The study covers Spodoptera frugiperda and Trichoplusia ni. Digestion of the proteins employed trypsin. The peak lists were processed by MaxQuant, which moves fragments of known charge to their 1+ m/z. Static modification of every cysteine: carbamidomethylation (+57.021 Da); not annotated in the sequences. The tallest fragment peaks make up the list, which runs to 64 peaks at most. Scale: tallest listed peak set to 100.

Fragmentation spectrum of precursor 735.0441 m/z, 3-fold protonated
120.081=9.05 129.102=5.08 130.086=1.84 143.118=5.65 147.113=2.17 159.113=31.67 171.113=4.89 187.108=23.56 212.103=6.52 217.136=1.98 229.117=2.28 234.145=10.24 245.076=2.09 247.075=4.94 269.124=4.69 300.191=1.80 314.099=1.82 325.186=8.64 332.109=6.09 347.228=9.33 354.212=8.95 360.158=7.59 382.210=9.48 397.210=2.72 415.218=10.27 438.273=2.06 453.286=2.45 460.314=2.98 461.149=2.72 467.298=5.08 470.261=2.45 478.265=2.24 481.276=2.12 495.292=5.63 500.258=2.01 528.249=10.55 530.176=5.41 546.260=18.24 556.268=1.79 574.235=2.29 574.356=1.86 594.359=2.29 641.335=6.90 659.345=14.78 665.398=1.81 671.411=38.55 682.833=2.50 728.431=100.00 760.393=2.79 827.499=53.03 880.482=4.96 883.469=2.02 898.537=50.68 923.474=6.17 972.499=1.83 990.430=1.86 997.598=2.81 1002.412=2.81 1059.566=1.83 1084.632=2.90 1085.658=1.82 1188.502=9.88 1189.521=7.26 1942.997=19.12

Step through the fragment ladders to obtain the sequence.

Precursor m/z = 735.0441, charge = 3+, neutral mass = 2202.110 Da.

y series, read from the C-terminus, beginning at water plus a proton (19.018):
y1 147.113: +128.095 = K
y2 234.145: +87.032 = S
y3 347.228: +113.083 = L/I
y4 460.314: +113.086 = L/I
y5 574.356: +114.042 = N
y6 671.411: +97.055 = P
y7 728.431: +57.020 = G
y8 827.499: +99.068 = V
y9 898.537: +71.038 = A
y10 997.598: +99.061 = V
y11 1084.632: +87.034 = S
From the final y ion to the full peptide (MH+): 1118.49 = an unread stretch

In the b series, reading runs from the N-terminus and begins at a proton (1.007):
b2 187.108: +186.101 = a gap, perhaps S + V
b3 300.191: +113.083 = L/I
b4 415.218: +115.027 = D
b5 546.260: +131.042 = M
b6 659.345: +113.085 = L/I
b7 760.393: +101.048 = T
b9 990.430: +230.037 = a gap consistent with D + D

From b 990.430, y 1084.632 and the neutral mass: 129.06 = E

Putting the steps together: <gap 186.101>LDMLT<gap 230.037>ESVAVGPNLLSK. This is not a full sequence. Each L may be isoleucine.

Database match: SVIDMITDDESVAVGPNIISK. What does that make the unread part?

186.101 = SV (calculated 186.100)
230.037 = DD (calculated 230.054)
The whole peptide comes to 2202.109 Da, against 2202.110 measured.

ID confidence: 99%
Explained peaks: 147.113 is y1, 234.145 is y2, 347.228 is y3, 460.314 is y4, 574.356 is y5, 671.411 is y6, 728.431 is y7, 827.499 is y8, 898.537 is y9, 997.598 is y10, 1084.632 is y11, 187.108 is b2, 300.191 is b3, 415.218 is b4, 546.260 is b5, 659.345 is b6, 760.393 is b7, 990.430 is b9, 129.102 is y1-H2O, 130.086 is y1-NH3, 397.210 is b4-H2O, 528.249 is b5-H2O, 641.335 is b6-H2O, 1188.502 is b11-H2O, 159.113 is a2, 143.118 is VA-CO internal, 171.113 is VA internal, 212.103 is PN internal, 229.117 is ID internal, 245.076 is DE internal, 247.075 is DM internal, 269.124 is GPN internal, 314.099 is TDD-H2O internal, 325.186 is PNI internal, 332.109 is TDD internal, 360.158 is IDM internal, 382.210 is GPNI internal, 438.273 is PNII internal, 461.149 is TDDE internal